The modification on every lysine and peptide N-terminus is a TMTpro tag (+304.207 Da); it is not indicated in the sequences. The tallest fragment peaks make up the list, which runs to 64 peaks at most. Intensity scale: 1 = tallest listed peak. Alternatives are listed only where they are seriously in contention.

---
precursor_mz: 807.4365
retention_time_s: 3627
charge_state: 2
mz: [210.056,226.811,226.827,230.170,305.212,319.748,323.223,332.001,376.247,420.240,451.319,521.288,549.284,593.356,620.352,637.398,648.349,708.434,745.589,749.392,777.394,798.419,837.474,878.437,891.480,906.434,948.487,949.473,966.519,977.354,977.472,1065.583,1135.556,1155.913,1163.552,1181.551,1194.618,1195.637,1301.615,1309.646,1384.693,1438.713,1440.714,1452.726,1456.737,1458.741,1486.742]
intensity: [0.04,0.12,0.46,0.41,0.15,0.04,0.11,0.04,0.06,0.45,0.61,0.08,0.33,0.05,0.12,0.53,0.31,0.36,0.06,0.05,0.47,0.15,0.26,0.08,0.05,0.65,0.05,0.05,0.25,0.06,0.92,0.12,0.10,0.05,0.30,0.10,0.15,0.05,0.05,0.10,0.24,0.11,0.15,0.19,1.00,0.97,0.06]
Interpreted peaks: 977.472 b6, 906.434 b5, 451.319 y1, 637.398 y2, 777.394 b4, 420.240 b1, 708.434 y3, 549.284 b2, 648.349 b3, 1163.552 b7, 837.474 y4, 966.519 y5, 305.212 intact tag, 1065.583 y6, 620.352 a3, 1135.556 a7, 521.288 a2, 878.437 a5, 949.473 a6
Best candidate: DEVEEAWK
Match probability: 99%
Mods: only the fixed ones | Monoisotopic mass: 1612.8594 Da | Error: -0.6 ppm | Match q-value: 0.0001 | Species: Bdellovibrio bacteriovorus

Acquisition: Proteolytic enzyme: trypsin. Analysis was carried out on Orbitrap Fusion Lumos.